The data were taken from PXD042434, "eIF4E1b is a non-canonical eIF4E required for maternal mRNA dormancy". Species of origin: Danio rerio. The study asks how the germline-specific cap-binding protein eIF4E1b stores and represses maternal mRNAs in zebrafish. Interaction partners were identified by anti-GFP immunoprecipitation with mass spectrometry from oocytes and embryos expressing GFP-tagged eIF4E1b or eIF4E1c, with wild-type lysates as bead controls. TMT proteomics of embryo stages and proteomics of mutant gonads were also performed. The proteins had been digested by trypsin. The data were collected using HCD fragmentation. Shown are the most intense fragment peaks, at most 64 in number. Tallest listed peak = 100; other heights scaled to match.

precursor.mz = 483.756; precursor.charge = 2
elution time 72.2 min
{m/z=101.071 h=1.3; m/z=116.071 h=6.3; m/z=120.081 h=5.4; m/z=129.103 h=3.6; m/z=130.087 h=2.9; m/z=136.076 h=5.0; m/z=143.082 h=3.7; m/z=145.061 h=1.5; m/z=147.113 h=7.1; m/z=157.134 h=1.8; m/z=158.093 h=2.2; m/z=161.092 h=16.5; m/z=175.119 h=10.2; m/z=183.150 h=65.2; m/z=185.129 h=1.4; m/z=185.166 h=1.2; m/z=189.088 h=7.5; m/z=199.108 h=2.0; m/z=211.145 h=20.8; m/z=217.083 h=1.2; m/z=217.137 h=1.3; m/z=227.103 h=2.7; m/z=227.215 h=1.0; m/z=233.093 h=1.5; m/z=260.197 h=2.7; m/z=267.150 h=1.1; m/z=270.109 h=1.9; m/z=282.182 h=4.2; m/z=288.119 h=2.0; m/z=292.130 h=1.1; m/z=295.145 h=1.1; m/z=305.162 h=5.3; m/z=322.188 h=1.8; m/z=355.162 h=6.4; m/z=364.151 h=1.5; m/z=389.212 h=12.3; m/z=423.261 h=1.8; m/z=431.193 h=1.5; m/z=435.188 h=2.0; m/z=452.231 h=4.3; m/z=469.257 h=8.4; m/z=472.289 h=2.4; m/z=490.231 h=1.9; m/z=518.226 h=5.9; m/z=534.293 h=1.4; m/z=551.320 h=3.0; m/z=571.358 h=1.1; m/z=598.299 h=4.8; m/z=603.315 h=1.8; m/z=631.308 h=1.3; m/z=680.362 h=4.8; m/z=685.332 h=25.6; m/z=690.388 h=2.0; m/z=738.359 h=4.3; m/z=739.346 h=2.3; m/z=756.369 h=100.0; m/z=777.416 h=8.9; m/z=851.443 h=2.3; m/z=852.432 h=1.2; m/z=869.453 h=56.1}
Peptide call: PLASEFFR, secure, 99%
Modifications: none
Monoisotopic mass: 965.4971 Da
Explained intensity: 75%
Backbone bonds with an ion: 7 of 7
Precursor neutral mass: 965.497 Da
Residues whose order the peaks leave open: none
Annotation: Imm-F = 120.08 | int. LA-CO = 157.13 | y1-NH3 = 158.09 | y1 = 175.12 | a2 = 183.15 | int. LA = 185.13 | int. SE-CO = 189.09 | b2 = 211.15 | int. SE = 217.08 | int. FF-CO = 267.15 | int. ASE-H2O = 270.11 | b3 = 282.18 | int. ASE = 288.12 | int. FF = 295.15 | y2-NH3 = 305.16 | y2 = 322.19 | int. SEF = 364.15 | int. ASEF = 435.19 | y3-NH3 = 452.23 | y3 = 469.26 | y4 = 598.30 | y5 = 685.33 | y6-H2O = 738.36 | y6-NH3 = 739.35 | y6 = 756.37 | y7-H2O = 851.44 | y7-NH3 = 852.43 | y7 = 869.45